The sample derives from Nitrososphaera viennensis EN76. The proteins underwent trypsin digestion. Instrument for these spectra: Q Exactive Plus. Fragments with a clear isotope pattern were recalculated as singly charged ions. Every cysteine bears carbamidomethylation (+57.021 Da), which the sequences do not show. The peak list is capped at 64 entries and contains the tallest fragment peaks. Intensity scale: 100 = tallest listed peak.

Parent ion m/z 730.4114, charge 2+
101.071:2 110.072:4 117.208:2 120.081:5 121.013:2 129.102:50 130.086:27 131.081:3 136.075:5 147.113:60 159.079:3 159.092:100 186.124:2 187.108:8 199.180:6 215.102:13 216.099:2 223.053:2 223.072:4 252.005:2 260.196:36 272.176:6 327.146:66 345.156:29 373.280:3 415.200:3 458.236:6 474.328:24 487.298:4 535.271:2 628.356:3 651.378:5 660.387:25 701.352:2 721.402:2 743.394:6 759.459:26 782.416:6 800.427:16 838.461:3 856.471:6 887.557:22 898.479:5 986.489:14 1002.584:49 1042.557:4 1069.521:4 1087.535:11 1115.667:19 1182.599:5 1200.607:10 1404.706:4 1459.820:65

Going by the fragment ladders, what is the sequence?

The precursor is at m/z 730.4114, its charge is 2+, and its neutral mass is 1458.808 Da.

y series, read from the C-terminus, beginning at water plus a proton (19.018):
y1 147.113: +128.095 = K
y2 260.196: +113.083 = L/I
y3 373.280: +113.084 = L/I
y4 474.328: +101.048 = T
y6 660.387: +186.059 = maybe A + D, or E + G; order not shown
y7 759.459: +99.072 = V
y8 887.557: +128.098 = K
y9 1002.584: +115.027 = D
y10 1115.667: +113.083 = L/I
The gap from the last y ion to the whole peptide (MH+) is 344.15, which corresponds to residues not identified by this step

b ladder as read from the N-terminus, with a proton (1.007) as the base:
b2 159.079: +158.072 = maybe A + S, or G + T; order not shown
b3 345.156: +186.077 = W
b4 458.236: +113.080 = L/I
b6 701.352: +243.116 = maybe D + K, or G + W, or R + S; order not shown
b7 800.427: +99.075 = V
b? 986.489: +186.062 = maybe W, or A + D, or E + G; order not shown
b? 1087.535: +101.046 = T
b? 1200.607: +113.072 = L/I
How far from the last b ion to MH+ minus water? 241.20 = maybe K + L/I; order not shown

Combined: [158.072 Da]WLDKV[186.062 Da]TLLK. These steps give only the mass of each gap. L is written for L/I.

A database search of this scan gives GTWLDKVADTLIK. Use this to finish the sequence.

158.072 = GT (calculated 158.069)
186.062 = AD (calculated 186.064)
Calculated mass 1458.808 Da; observed 1458.808 Da.

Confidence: almost certain
Explained peaks: y1-H2O = 129.102, y1-NH3 = 130.086, a2 = 131.081, y1 = 147.113, b2 = 159.079, imm. W = 159.092, y2 = 260.196, b3-H2O = 327.146, b3 = 345.156, y3 = 373.280, int. WLD = 415.200, b4 = 458.236, y4 = 474.328, b10-H2O++ = 535.271, y11++ = 651.378, y6 = 660.387, b6 = 701.352, precursor-H2O++ = 721.402, y7 = 759.459, b7-H2O = 782.416, b7 = 800.427, y8 = 887.557, b9 = 986.489, y9 = 1002.584, b10-H2O = 1069.521, b10 = 1087.535, y10 = 1115.667, b11-H2O = 1182.599, b11 = 1200.607, precursor = 1459.820